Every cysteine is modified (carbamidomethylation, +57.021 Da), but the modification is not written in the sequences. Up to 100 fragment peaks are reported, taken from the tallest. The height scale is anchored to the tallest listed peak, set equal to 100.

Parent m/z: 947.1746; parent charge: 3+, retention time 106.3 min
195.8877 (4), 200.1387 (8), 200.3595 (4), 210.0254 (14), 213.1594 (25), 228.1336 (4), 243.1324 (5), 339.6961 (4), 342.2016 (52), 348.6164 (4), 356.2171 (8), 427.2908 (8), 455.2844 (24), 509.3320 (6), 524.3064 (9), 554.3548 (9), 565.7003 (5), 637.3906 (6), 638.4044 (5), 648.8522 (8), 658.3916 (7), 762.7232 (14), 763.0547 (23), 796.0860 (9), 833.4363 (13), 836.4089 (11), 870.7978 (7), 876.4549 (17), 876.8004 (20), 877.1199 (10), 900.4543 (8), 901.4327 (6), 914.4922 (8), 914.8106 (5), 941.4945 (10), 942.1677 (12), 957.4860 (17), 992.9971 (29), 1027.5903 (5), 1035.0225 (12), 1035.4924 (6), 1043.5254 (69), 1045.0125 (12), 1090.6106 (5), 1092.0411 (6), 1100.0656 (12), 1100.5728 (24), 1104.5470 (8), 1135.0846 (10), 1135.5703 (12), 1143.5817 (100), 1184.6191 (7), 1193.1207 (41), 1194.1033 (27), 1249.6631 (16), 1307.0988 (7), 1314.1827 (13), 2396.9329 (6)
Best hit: VLELVSITANKNTCPGDRSAITPGGLR, fairly confident, 90%
PTMs: only the fixed ones; Formula: C120H207N37O40S; Calculated monoisotopic mass: 2838.5022 Da; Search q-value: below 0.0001; Observed mass: 2838.502 Da; Order not fixed by the main ion series: V1-L2, N12-C14, P15-D17, R18-R27
Fragment annotation: {"y22²⁺": 1143.58, "y20²⁺": 1043.53, "b3": 342.20, "y23²⁺": 1193.12, "y19²⁺": 993.00, "b2": 213.16, "y21²⁺+i": 1100.57, "b4": 455.28, "y25³⁺": 876.45, "y18²⁺": 957.49, "y24²⁺": 1249.66, "y24³⁺": 833.44, "y25²⁺": 1314.18, "y21²⁺": 1100.07, "y20-NH3²⁺": 1035.02, "y16²⁺": 836.41, "y22-NH3²⁺": 1135.08, "precursor-NH3³⁺": 941.49, "b5": 554.35, "int LEL": 356.22, "a4": 427.29, "y17²⁺": 900.45, "y13²⁺": 648.85, "y23-NH3²⁺": 1184.62, "y10": 1027.59, "int LE": 243.13, "int GGL": 228.13}

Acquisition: Species in the dataset: Homo sapiens and Mus musculus. The protease used was trypsin. Spectra from Q Exactive.